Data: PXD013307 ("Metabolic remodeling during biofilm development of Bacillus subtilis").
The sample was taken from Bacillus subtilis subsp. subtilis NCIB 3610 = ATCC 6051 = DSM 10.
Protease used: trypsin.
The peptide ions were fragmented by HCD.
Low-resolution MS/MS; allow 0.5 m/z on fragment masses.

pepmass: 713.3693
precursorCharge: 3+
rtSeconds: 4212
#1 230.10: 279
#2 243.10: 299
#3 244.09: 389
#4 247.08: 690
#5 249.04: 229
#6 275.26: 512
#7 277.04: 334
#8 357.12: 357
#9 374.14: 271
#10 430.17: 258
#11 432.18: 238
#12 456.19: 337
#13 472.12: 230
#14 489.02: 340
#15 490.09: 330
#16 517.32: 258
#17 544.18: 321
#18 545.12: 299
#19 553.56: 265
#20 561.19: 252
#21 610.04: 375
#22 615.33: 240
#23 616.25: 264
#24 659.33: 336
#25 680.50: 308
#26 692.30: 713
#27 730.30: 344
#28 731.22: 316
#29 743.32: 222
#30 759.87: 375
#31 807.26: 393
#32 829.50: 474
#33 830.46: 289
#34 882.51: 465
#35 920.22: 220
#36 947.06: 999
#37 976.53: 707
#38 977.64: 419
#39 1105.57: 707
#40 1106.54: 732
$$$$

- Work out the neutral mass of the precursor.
  2137.086 Da, the result of (m/z minus 1.00728) times 3.

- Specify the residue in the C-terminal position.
  Lysine, i.e. K.

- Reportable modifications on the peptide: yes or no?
  Yes, the peptide has oxidation on M2.

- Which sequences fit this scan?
  VM[+15.9949]ENMDAIIEFVDQLVKK (0.95)

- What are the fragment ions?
  244.09: y4(2+)
247.08: b2
275.26: y2
374.14: y3
472.12: b4-H2O
517.32: b9(2+)
553.56: y9(2+)
610.04: y10(2+)
615.33: y5
680.50: y17(3+)
730.30: y6
759.87: y13(2+)
807.26: b7
829.50: y7
830.46: y7 iso1
920.22: b8
976.53: y8
977.64: y8 iso1
1105.57: y9